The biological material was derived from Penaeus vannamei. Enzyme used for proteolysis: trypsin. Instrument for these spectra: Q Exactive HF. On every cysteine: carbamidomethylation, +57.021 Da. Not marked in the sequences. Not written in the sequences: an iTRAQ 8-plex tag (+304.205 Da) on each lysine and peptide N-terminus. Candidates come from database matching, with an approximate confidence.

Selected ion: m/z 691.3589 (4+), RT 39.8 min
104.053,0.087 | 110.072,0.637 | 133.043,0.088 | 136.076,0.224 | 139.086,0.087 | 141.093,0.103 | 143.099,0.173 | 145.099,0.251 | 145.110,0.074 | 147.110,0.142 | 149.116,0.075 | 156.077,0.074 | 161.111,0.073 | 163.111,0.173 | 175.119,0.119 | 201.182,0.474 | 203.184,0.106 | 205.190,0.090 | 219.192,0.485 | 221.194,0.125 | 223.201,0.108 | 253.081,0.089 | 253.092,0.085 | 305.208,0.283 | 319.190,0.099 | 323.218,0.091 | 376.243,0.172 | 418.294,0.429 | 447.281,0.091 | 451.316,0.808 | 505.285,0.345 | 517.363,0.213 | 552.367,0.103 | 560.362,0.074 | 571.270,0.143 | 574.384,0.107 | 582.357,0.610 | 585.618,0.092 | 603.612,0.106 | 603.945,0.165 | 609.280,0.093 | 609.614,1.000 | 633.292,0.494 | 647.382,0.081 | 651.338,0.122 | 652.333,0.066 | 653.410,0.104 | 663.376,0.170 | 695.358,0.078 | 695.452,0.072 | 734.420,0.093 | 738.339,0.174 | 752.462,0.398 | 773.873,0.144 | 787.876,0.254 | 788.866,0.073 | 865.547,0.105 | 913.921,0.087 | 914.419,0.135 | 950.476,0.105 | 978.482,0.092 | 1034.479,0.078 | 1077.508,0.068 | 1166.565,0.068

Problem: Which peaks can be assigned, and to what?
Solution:
104.053: imm M
110.072: imm H
133.043: imm C(cam)
253.092: int(DH)
418.294: b1
451.316: y1
517.363: b2
571.270: b13³⁺
574.384: b3
582.357: y2
609.614: b14³⁺
633.292: b15³⁺
734.420: b4
738.339: b11²⁺
752.462: y4
787.876: b12²⁺
865.547: y5
913.921: b14²⁺
914.419: b14²⁺ iso1
1034.479: b17²⁺
1166.565: b8

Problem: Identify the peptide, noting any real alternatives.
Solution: {"LVGCTDTDHDGVHDALGIMK": "99%"}

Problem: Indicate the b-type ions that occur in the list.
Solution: b1, b2, b3, b4, b8, b11, b12, b13, b14, b15 and b17.

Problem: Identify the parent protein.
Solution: Dystonin (C7M84_001424, A0A423TTR8), residues 1640 to 1659.